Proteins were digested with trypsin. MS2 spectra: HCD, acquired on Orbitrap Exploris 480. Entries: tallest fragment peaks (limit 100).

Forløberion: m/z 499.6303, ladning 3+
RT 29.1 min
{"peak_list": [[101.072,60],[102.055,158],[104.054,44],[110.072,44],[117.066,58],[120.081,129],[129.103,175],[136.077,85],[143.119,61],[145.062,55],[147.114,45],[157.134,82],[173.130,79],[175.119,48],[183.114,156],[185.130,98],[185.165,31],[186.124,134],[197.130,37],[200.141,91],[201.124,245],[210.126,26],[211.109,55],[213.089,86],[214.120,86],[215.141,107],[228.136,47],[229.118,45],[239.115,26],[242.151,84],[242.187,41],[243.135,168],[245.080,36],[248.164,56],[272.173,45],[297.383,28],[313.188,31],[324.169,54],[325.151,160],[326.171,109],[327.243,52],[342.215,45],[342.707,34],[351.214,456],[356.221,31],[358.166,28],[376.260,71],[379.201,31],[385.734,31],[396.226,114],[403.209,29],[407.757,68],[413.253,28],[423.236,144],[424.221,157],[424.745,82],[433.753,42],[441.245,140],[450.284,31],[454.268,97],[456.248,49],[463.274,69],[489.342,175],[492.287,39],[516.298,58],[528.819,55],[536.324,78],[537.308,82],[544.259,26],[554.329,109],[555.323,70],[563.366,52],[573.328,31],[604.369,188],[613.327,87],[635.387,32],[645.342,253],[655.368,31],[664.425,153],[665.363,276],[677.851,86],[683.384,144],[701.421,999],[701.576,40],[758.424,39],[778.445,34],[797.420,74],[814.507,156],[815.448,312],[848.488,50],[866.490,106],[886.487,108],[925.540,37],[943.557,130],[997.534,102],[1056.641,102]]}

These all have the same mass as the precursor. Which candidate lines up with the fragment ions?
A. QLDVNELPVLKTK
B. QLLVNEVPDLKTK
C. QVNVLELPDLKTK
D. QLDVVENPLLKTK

The answer is C, QVNVLELPDLKTK. Count of matched b and y ions: 6 for A, 8 for B, 17 for C and 7 for D.

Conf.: near certain, 99%
Annotated peaks: 101.072 = a1, 102.055 = immonium E, 129.103 = y1-H2O, 147.114 = y1, 186.124 = int VN-CO, 200.141 = a2, 201.124 = int DL-CO, 210.126 = b2-H2O, 211.109 = b2-NH3, 213.089 = int PD, 214.120 = int VN, 215.141 = int LE-CO, 228.136 = b2, 229.118 = int DL, 242.187 = int LK, 243.135 = int LE, 248.164 = y2, 313.188 = int VNV, 324.169 = b3-H2O, 325.151 = b3-NH3, 326.171 = int LPD, 342.215 = y6-H2O 2+, 342.707 = y6-NH3 2+, 351.214 = y6 2+, 356.221 = int LEL, 376.260 = y3, 407.757 = y7 2+, 413.253 = a4, 423.236 = b4-H2O, 424.221 = b4-NH3, 441.245 = b4, 454.268 = int PDLK, 456.248 = int NVLE, 463.274 = y8-H2O 2+, 489.342 = y4, 528.819 = y9 2+, 536.324 = b5-H2O, 537.308 = b5-NH3, 554.329 = b5, 604.369 = y5, 635.387 = y11 2+, 665.363 = b6-H2O, 683.384 = b6, 701.421 = y6, 778.445 = b7-H2O, 814.507 = y7, 925.540 = y8-H2O, 943.557 = y8, 1056.641 = y9